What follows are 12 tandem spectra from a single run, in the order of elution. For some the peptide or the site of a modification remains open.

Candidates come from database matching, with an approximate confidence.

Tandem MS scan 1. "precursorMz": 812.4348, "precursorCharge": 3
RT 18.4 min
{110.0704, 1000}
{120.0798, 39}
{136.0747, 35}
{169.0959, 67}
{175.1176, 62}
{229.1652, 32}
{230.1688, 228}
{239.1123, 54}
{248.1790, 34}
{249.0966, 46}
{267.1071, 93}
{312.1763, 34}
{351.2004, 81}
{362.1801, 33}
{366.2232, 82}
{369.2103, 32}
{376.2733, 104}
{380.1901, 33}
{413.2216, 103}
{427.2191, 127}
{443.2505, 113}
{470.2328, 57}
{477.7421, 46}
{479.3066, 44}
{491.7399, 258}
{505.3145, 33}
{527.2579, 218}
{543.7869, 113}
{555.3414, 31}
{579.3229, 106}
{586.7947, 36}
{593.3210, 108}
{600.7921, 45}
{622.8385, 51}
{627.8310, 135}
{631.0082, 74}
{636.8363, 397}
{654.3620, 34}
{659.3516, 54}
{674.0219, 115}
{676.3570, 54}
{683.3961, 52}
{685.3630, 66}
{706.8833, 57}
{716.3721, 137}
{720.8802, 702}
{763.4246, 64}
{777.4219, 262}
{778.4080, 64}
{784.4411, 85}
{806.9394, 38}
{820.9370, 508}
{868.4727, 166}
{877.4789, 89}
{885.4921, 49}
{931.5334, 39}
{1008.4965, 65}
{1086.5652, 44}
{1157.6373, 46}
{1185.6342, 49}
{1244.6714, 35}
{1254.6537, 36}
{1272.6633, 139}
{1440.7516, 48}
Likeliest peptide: [TMT6plex]-SVRPTDSNVSPAISIHEIGAVG
Probability correct: 0.90
Peak identities: 110.0704 = Imm-H | 169.0959 = internal-PA | 230.1688 = whole tag | 239.1123 = internal-HE-CO | 249.0966 = internal-HE-H2O | 267.1071 = internal-HE | 362.1801 = internal-IHE-H2O | 369.2103 = internal-SPAI | 380.1901 = internal-IHE | 443.2505 = b6++ | 470.2328 = internal-RPTD | 543.7869 = b8++ | 555.3414 = b3-NH3 | 593.3210 = b9++ | 627.8310 = b10-H2O++ | 636.8363 = b10++ | 676.3570 = b11-H2O++ | 685.3630 = b11++ | 720.8802 = b12++ | 777.4219 = b13++ | 820.9370 = b14++ | 868.4727 = b6-NH3 | 877.4789 = b15++ | 885.4921 = b6 | 1086.5652 = b8 | 1157.6373 = a9 | 1185.6342 = b9 | 1244.6714 = a10 | 1254.6537 = b10-H2O | 1272.6633 = b10 | 1440.7516 = b12

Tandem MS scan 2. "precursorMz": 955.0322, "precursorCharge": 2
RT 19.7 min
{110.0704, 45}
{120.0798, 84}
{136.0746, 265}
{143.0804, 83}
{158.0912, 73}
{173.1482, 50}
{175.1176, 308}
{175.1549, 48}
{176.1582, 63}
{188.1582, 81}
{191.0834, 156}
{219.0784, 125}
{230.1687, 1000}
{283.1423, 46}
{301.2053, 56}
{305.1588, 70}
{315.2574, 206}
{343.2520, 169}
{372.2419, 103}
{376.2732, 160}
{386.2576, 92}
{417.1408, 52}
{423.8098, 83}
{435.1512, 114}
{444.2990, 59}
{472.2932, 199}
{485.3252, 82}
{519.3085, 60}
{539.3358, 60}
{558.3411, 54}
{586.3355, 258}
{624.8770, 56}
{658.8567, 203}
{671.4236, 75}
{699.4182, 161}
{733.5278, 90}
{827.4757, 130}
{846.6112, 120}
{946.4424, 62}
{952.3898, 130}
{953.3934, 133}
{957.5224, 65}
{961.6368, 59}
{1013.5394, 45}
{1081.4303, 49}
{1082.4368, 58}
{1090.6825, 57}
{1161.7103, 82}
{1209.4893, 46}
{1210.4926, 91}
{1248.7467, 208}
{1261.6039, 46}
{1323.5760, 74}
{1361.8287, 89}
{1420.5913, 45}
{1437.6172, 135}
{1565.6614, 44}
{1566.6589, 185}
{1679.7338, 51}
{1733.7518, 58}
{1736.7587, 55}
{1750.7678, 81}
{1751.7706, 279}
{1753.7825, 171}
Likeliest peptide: SMTDLLSAEDIK[TMT6plex]K[TMT6plex]
Probability correct: 0.99
Peak identities: 191.0834 = a2 | 219.0784 = b2 | 230.1687 = whole tag | 376.2732 = y1 | 417.1408 = b4-H2O | 435.1512 = b4 | 624.8770 = y7++ | 733.5278 = y2 | 846.6112 = y3 | 961.6368 = y4 | 1090.6825 = y5 | 1161.7103 = y6 | 1248.7467 = y7 | 1361.8287 = y8

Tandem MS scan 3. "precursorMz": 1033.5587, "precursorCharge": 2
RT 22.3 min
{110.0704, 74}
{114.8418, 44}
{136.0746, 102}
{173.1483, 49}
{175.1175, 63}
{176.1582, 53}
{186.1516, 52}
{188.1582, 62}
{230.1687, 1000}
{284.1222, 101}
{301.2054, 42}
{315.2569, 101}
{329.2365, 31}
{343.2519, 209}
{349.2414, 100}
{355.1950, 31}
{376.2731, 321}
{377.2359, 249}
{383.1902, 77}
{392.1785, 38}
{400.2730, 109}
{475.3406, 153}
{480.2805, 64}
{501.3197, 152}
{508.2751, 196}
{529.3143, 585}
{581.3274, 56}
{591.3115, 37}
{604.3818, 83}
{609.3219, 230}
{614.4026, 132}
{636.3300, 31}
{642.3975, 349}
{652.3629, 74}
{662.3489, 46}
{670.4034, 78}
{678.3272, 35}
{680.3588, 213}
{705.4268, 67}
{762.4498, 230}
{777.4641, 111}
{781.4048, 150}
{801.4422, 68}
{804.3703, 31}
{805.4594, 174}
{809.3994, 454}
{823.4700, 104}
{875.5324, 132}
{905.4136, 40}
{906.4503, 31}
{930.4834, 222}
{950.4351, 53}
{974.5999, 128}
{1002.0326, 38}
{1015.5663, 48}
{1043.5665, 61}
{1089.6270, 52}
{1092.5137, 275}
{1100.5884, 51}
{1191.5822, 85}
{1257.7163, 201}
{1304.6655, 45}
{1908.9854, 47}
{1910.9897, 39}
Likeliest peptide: [TMT6plex]-FMTAEPADVIGTEVK[TMT6plex]
Probability correct: 0.99
Peak identities: 230.1687 = whole tag | 284.1222 = internal-PAD | 349.2414 = a1 | 376.2731 = y1 | 377.2359 = b1 | 383.1902 = internal-PADV | 475.3406 = y2 | 480.2805 = a2 | 508.2751 = b2 | 581.3274 = a3 | 591.3115 = b3-H2O | 604.3818 = y3 | 609.3219 = b3 | 652.3629 = a4 | 662.3489 = b4-H2O | 680.3588 = b4 | 705.4268 = y4 | 762.4498 = y5 | 781.4048 = a5 | 809.3994 = b5 | 875.5324 = y6 | 906.4503 = b6 | 974.5999 = y7 | 1089.6270 = y8 | 1092.5137 = b8 | 1191.5822 = b9 | 1257.7163 = y10 | 1304.6655 = b10

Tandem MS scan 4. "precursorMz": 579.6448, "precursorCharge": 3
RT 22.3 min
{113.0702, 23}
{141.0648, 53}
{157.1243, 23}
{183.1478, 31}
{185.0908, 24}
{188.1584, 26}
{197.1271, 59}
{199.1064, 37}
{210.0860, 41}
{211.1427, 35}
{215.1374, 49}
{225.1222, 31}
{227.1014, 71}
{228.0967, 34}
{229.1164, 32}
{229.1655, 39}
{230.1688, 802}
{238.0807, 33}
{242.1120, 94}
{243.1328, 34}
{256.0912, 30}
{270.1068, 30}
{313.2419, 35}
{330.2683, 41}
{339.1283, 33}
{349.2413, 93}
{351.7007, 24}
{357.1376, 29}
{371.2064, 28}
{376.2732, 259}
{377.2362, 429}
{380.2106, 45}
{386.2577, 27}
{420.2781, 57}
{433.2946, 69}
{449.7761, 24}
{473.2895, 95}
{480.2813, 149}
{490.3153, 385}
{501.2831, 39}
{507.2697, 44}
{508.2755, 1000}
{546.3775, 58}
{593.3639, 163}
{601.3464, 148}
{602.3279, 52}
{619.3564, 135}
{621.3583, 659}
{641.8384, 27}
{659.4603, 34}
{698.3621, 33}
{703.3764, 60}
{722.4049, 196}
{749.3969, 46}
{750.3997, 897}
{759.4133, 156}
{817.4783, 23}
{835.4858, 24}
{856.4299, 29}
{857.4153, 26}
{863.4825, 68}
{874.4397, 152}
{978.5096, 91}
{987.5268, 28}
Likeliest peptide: [TMT6plex]-FMIELDGT[Dehydrated]ENK[TMT6plex]
Probability correct: 0.90
Peak identities: 113.0702 = internal-GT[Dehydrated]-CO | 141.0648 = internal-GT[Dehydrated] | 215.1374 = internal-IE-CO | 225.1222 = internal-IE-H2O | 229.1164 = internal-LD | 230.1688 = whole tag | 238.0807 = internal-DGT[Dehydrated]-H2O | 243.1328 = internal-IE | 256.0912 = internal-DGT[Dehydrated] | 270.1068 = internal-GT[Dehydrated]E | 349.2413 = a1 | 351.7007 = y4++ | 371.2064 = y5-H2O++ | 376.2732 = y1 | 377.2362 = b1 | 380.2106 = y5++ | 473.2895 = y2-NH3 | 480.2813 = a2 | 490.3153 = y2 | 508.2755 = b2 | 593.3639 = a3 | 601.3464 = y3-H2O | 602.3279 = y3-NH3 | 619.3564 = y3 | 621.3583 = b3 | 722.4049 = a4 | 750.3997 = b4 | 759.4133 = y5 | 835.4858 = a5 | 856.4299 = y6-H2O | 857.4153 = y6-NH3 | 863.4825 = b5 | 874.4397 = y6 | 978.5096 = b6 | 987.5268 = y7

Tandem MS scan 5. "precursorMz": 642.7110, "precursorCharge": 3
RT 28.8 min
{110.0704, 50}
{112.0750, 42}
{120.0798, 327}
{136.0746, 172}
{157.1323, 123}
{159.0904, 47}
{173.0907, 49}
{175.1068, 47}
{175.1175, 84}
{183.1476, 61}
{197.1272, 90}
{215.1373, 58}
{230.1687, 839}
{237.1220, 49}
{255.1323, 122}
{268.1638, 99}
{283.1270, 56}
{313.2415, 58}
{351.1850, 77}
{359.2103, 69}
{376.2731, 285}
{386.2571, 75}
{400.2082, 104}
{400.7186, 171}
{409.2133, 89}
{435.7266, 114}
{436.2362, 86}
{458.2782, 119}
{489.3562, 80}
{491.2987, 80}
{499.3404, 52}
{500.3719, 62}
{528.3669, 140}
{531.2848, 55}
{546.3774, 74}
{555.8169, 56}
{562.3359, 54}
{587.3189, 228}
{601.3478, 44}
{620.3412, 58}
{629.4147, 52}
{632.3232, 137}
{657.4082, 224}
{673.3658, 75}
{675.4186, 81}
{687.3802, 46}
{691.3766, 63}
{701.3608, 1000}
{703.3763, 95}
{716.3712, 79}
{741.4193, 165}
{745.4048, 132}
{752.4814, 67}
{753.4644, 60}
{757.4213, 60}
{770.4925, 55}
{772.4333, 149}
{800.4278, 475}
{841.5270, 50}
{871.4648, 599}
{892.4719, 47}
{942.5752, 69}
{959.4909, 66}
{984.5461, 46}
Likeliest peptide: [TMT6plex]-EVENVAITALE[Dehydrated]GLK[TMT6plex]
Probability correct: 0.70
Runners-up: [TMT6plex]-EVENVAIT[Dehydrated]ALEGLK[TMT6plex] (prob. 0.05)
Positional isomers that this scan does not fully resolve.
Peak identities under the best match: 173.0907 = internal-TA | 197.1272 = internal-IT-H2O | 215.1373 = internal-IT | 230.1687 = whole tag | 359.2103 = b1 | 376.2731 = y1 | 458.2782 = b2 | 489.3562 = y2 | 528.3669 = y3-H2O | 546.3774 = y3 | 587.3189 = b3 | 657.4082 = y4 | 673.3658 = a4 | 701.3608 = b4 | 752.4814 = y5-H2O | 753.4644 = y5-NH3 | 770.4925 = y5 | 772.4333 = a5 | 800.4278 = b5 | 841.5270 = y6 | 871.4648 = b6 | 942.5752 = y7 | 984.5461 = b7

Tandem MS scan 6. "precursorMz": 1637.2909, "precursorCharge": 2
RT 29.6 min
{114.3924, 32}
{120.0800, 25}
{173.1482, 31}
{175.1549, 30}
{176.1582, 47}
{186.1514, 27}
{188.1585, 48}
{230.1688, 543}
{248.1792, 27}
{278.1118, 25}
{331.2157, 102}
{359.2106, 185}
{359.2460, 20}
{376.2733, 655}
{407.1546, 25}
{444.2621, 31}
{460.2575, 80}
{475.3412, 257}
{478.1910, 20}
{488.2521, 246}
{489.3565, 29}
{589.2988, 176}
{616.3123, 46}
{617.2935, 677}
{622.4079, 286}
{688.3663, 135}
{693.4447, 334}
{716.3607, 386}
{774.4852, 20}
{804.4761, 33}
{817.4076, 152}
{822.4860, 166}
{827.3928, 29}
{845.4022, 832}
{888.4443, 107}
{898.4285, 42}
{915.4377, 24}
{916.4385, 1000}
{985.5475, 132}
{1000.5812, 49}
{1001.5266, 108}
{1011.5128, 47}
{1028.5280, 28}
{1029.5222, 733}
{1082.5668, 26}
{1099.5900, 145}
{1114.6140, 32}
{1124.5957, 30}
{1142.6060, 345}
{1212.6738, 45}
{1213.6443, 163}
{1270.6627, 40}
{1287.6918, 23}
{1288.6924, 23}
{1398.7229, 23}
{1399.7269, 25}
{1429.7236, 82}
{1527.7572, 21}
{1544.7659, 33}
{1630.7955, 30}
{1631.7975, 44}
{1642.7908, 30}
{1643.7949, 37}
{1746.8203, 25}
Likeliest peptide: [TMT6plex]-EEEVEALLAGQEDSN[Deamidated]GC[Carbamidomethyl]INYEAFVK[TMT6plex]
Probability correct: 0.95
Peak identities: 120.0800 = Imm-F | 230.1688 = whole tag | 278.1118 = internal-NY | 331.2157 = a1 | 359.2106 = b1 | 359.2460 = y1-NH3 | 376.2733 = y1 | 407.1546 = internal-NYE | 460.2575 = a2 | 475.3412 = y2 | 478.1910 = internal-NYEA | 488.2521 = b2 | 589.2988 = a3 | 617.2935 = b3 | 622.4079 = y3 | 688.3663 = a4 | 693.4447 = y4 | 716.3607 = b4 | 804.4761 = y5-H2O | 817.4076 = a5 | 822.4860 = y5 | 827.3928 = b5-H2O | 845.4022 = b5 | 888.4443 = a6 | 898.4285 = b6-H2O | 916.4385 = b6 | 985.5475 = y6 | 1001.5266 = a7 | 1011.5128 = b7-H2O | 1029.5222 = b7 | 1082.5668 = y7-NH3 | 1099.5900 = y7 | 1114.6140 = a8 | 1124.5957 = b8-H2O | 1142.6060 = b8 | 1212.6738 = y8 | 1213.6443 = b9 | 1270.6627 = b10 | 1398.7229 = b11 | 1399.7269 = b11 isotope | 1429.7236 = y10 | 1527.7572 = b12 | 1642.7908 = b13 | 1643.7949 = b13 isotope | 1746.8203 = y13

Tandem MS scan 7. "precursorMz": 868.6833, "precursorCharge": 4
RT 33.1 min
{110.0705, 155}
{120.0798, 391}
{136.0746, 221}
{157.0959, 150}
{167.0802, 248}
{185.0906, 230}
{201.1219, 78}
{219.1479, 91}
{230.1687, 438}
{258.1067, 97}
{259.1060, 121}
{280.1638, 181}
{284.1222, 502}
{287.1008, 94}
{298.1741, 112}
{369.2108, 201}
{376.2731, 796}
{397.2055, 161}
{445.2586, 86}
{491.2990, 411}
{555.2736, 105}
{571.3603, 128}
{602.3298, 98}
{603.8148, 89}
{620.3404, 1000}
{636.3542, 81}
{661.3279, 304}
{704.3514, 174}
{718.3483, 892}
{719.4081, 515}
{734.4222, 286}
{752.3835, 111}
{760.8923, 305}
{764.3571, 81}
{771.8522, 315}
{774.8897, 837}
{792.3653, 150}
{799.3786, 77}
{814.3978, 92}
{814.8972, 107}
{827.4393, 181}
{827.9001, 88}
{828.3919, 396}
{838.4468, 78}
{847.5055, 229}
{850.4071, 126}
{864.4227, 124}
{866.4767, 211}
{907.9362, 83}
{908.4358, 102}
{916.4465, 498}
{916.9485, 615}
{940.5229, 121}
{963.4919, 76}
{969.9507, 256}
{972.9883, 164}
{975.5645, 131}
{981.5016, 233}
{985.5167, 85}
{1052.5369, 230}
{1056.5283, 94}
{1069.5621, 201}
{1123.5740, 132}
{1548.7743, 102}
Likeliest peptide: [TMT6plex]-SQC[Carbamidomethyl]LAEIEH[Oxidation]DNIPADLPSIAADFVEDK[TMT6plex]
Probability correct: 0.65
Peak identities: 110.0705 = Imm-H | 120.0798 = Imm-F | 230.1687 = whole tag | 258.1067 = internal-AAD | 280.1638 = internal-LPS-H2O | 284.1222 = internal-PAD | 298.1741 = internal-LPS | 369.2108 = internal-PSIA | 376.2731 = y1 | 397.2055 = internal-IPAD | 445.2586 = b2 | 491.2990 = y2 | 555.2736 = internal-PSIAAD | 602.3298 = y3-H2O | 620.3404 = y3 | 719.4081 = y4 | 771.8522 = b11++ | 814.3978 = y20+++ | 828.3919 = b12++ | 864.4227 = prec-NH3++++ | 866.4767 = y5 | 963.4919 = y6-H2O | 969.9507 = b15++ | 981.5016 = y6 | 1052.5369 = y7 | 1123.5740 = y8

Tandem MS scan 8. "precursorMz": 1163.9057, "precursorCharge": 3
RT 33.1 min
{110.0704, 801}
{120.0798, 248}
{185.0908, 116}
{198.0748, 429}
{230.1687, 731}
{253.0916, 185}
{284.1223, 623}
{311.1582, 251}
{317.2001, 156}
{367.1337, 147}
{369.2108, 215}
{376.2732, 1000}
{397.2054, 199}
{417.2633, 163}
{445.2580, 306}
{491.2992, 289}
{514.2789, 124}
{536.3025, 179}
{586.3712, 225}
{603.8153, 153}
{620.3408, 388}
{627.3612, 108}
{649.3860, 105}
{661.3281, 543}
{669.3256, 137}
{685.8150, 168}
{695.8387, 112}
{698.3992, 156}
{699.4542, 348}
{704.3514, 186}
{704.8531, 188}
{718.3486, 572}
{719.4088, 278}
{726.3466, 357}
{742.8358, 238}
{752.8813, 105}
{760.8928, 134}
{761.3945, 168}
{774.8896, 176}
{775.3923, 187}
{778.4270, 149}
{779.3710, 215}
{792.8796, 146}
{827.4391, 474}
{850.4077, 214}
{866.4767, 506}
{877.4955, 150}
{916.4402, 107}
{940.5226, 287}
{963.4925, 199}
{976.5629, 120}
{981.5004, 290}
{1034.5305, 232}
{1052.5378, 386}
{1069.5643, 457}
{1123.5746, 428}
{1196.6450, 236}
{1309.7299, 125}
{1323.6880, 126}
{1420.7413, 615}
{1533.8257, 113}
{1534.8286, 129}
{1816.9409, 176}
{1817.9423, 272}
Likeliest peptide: [TMT6plex]-TLAALPDQDSFYDVTDAFEQQGMEALVQR isolated at M+2
Probability correct: 0.55
Runners-up: [TMT6plex]-VC[Carbamidomethyl]EAC[Carbamidomethyl]K[TMT6plex]TK[TMT6plex]NEDDNDIMETLC[Carbamidomethyl]K[TMT6plex] (prob. 0.15)
The fragments do not clearly separate these candidates.
Peak identities under the best match: 120.0798 = Imm-F | 230.1687 = whole tag | 586.3712 = b4 | 699.4542 = b5 | 718.3486 = y12++

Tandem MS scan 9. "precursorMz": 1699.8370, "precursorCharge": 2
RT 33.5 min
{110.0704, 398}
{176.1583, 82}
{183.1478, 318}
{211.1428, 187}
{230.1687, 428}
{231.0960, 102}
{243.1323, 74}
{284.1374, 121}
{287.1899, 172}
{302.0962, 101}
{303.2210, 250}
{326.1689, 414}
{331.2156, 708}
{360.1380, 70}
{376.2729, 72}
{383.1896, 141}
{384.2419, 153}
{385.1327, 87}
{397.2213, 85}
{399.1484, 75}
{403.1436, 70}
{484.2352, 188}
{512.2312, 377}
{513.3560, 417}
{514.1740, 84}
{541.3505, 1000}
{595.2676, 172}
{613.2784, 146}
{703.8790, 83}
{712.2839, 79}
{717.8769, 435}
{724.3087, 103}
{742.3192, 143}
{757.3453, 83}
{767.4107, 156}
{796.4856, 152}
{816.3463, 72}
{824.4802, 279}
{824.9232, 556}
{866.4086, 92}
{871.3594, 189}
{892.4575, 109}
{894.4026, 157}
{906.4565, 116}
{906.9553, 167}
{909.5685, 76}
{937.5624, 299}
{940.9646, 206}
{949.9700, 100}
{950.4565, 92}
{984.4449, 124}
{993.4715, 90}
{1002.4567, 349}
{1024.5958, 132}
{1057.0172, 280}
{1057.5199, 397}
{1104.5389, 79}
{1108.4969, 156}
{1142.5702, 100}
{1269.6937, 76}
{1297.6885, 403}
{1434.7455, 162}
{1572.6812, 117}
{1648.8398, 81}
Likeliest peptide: [TMT6plex]-TPIPWLSSGEHVDYSVDIGIPLDGETEEL isolated at M+1
Probability correct: 0.90
Peak identities: 110.0704 = Imm-H | 183.1478 = internal-PI-CO | 211.1428 = internal-PI | 230.1687 = whole tag | 231.0960 = internal-ET | 243.1323 = y2-H2O | 284.1374 = internal-PW | 302.0962 = internal-DGE | 303.2210 = a1 | 326.1689 = internal-PLD | 331.2156 = b1 | 360.1380 = internal-ETE | 383.1896 = internal-PLDG | 397.2213 = internal-IPW | 403.1436 = internal-DGET | 512.2312 = internal-PLDGE | 513.3560 = a3 | 541.3505 = b3 | 613.2784 = internal-PLDGET | 796.4856 = a5 | 824.4802 = b5 | 906.4565 = b14++ | 906.9553 = b14++ isotope | 909.5685 = a6 | 937.5624 = b6 | 940.9646 = b15-H2O++ | 949.9700 = b15++ | 984.4449 = y9-H2O | 1002.4567 = y9 | 1024.5958 = b7 | 1057.0172 = b17++ | 1057.5199 = b17++ isotope | 1269.6937 = a10 | 1297.6885 = b10 | 1434.7455 = b11 | 1648.8398 = b13

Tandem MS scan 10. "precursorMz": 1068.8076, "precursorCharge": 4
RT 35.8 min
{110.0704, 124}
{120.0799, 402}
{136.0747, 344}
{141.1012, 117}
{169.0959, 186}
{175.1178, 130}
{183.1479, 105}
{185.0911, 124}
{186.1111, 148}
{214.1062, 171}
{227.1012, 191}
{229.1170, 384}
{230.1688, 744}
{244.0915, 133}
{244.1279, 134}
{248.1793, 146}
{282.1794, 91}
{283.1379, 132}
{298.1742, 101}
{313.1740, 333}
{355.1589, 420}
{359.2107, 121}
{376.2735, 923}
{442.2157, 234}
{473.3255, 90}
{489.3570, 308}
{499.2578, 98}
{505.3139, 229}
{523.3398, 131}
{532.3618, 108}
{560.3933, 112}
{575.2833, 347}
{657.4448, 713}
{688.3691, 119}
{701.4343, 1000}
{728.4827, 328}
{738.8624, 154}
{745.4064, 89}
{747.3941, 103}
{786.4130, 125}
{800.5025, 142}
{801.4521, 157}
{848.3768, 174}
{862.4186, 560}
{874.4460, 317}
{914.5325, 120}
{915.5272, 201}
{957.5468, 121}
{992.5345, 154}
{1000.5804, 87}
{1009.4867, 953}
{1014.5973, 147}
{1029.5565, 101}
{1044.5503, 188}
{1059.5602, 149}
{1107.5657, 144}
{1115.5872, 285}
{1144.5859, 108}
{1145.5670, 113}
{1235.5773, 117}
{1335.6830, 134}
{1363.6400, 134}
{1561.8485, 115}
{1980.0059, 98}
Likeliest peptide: [TMT6plex]-NQFQDFPEQLTTLPALETINLEENEIVDVPVEK[TMT6plex] isolated at M+1
Probability correct: 0.85
Peak identities: 120.0799 = Imm-F | 230.1688 = whole tag | 282.1794 = internal-LPA | 355.1589 = internal-PEQ | 376.2735 = y1 | 505.3139 = y2 | 701.4343 = y4 | 747.3941 = b4 | 800.5025 = y5 | 862.4186 = b5 | 915.5272 = y6 | 1009.4867 = b6 | 1014.5973 = y7 | 1235.5773 = b8 | 1363.6400 = b9

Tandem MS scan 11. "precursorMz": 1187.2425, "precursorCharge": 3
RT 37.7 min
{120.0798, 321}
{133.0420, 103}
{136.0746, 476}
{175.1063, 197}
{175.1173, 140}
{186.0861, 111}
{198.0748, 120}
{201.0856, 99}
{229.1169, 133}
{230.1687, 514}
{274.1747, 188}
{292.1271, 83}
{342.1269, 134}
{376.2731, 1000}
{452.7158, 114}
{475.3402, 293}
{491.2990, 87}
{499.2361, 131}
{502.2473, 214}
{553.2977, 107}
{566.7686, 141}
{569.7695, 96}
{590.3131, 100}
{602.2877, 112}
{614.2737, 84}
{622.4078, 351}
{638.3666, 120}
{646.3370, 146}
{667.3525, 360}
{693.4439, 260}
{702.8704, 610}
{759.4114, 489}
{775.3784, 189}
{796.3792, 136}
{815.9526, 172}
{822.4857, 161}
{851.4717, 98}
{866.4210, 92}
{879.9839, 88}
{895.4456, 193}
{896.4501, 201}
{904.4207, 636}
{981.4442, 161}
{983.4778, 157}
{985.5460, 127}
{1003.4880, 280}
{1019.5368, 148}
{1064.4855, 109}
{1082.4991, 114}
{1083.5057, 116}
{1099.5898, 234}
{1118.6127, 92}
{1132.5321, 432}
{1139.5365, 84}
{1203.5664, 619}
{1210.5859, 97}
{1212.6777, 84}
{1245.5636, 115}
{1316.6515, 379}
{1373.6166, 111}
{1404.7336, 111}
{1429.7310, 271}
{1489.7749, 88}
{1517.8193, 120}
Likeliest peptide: [TMT6plex]-FTC[Carbamidomethyl]SAVNEAGTVSTSC[Carbamidomethyl]YLAVQVSEEFDK[TMT6plex] isolated at M+2
Probability correct: 0.90
Peak identities: 120.0798 = Imm-F | 133.0420 = Imm-C(cam) | 136.0746 = Imm-Y | 230.1687 = whole tag | 376.2731 = y1 | 491.2990 = y2 | 638.3666 = y3 | 646.3370 = y9-H2O++ | 796.3792 = b5 | 895.4456 = b6 | 896.4501 = y5 | 983.4778 = y6 | 1210.5859 = y20++

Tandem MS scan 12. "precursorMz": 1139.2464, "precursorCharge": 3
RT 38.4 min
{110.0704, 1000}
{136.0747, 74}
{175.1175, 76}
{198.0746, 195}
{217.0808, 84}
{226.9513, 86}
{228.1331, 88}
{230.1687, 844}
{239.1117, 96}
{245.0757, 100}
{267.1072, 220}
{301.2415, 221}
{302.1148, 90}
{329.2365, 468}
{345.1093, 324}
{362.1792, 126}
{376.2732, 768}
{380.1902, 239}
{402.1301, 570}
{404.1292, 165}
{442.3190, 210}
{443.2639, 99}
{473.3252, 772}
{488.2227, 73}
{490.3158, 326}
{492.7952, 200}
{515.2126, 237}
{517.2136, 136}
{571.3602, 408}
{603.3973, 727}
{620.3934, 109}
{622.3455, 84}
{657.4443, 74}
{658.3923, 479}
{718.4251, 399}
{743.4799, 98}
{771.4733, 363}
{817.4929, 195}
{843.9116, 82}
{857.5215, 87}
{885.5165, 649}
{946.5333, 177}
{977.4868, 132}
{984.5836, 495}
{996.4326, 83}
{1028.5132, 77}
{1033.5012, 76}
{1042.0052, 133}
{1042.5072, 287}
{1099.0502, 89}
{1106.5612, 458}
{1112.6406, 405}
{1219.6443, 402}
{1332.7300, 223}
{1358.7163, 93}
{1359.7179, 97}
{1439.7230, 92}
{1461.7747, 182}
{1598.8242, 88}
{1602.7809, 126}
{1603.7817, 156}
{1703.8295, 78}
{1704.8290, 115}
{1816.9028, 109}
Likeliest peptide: [TMT6plex]-VLESINVQMDEDTLHEILC[Carbamidomethyl]EVDLNK[TMT6plex] isolated at M+1
Probability correct: 0.99
Peak identities: 110.0704 = Imm-H | 217.0808 = internal-ES | 228.1331 = internal-IN | 230.1687 = whole tag | 239.1117 = internal-HE-CO | 245.0757 = internal-DE | 267.1072 = internal-HE | 301.2415 = a1 | 329.2365 = b1 | 362.1792 = internal-LHE-H2O | 376.2732 = y1 | 380.1902 = internal-LHE | 442.3190 = b2 | 490.3158 = y2 | 571.3602 = b3 | 603.3973 = y3 | 658.3923 = b4 | 718.4251 = y4 | 743.4799 = a5 | 771.4733 = b5 | 817.4929 = y5 | 857.5215 = a6 | 885.5165 = b6 | 946.5333 = y6 | 977.4868 = b15++ | 984.5836 = b7 | 1033.5012 = b16-NH3++ | 1042.0052 = b16++ | 1042.5072 = b16++ isotope | 1106.5612 = y7 | 1112.6406 = b8 | 1219.6443 = y8 | 1332.7300 = y9 | 1358.7163 = b10 | 1359.7179 = b10 isotope | 1461.7747 = y10 | 1598.8242 = y11 | 1602.7809 = b12 | 1603.7817 = b12 isotope | 1703.8295 = b13 | 1704.8290 = b13 isotope | 1816.9028 = b14

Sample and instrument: The peptides result from digestion with trypsin. The method of fragmentation was HCD.